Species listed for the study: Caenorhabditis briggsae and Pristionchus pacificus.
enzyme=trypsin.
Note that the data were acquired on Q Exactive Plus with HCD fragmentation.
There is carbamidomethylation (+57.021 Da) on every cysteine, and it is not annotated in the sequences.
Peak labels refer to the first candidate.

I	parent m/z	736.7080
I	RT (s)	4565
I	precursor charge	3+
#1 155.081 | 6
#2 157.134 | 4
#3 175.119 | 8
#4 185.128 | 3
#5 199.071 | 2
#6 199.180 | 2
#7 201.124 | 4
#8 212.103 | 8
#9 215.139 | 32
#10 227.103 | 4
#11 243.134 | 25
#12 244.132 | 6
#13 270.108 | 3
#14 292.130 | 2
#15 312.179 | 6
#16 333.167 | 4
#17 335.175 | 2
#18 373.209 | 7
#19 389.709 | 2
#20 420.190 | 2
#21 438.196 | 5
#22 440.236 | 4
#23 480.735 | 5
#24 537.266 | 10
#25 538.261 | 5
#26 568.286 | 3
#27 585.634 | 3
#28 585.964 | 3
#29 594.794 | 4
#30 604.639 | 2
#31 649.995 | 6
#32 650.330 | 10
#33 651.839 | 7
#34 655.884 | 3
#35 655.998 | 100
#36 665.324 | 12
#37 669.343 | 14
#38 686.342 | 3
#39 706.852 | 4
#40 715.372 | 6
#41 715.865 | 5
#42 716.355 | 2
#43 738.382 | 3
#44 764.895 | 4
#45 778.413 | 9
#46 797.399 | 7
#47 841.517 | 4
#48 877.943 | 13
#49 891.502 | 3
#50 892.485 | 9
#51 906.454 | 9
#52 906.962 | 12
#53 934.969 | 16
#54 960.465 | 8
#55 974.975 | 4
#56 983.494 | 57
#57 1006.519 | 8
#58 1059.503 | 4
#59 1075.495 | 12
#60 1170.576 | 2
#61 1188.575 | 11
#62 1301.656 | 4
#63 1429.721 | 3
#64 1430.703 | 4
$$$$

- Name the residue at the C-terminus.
  Arginine, symbol R.

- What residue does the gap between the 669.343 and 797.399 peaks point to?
  The difference is 128.056, which corresponds to glutamine (Q), residue mass 128.059.

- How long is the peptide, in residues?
  19 residues in total.

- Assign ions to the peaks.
  155.081 [internal PG] | 175.119 [y1] | 212.103 [internal PGG] | 215.139 [a2] | 227.103 [internal EP] | 243.134 [b2] | 292.130 [internal YQ] | 312.179 [y2] | 335.175 [y5++] | 438.196 [internal PGGPE] | 440.236 [y3] | 480.735 [y7++] | 537.266 [internal PGGPEV] | 594.794 [y9++] | 655.998 [y17+++] | 669.343 [y5] | 706.852 [y11-NH3++] | 764.895 [y12++] | 797.399 [y6] | 877.943 [y14++] | 906.454 [y15++] | 906.962 [y15++ M+1] | 934.969 [y16++] | 960.465 [y7] | 974.975 [y17-NH3++] | 983.494 [y17++] | 1075.495 [y8] | 1170.576 [y9-H2O] | 1188.575 [y9] | 1301.656 [y10] | 1429.721 [y11]

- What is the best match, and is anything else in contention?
  IEPGGPEVQILDYQTQQHR [99%]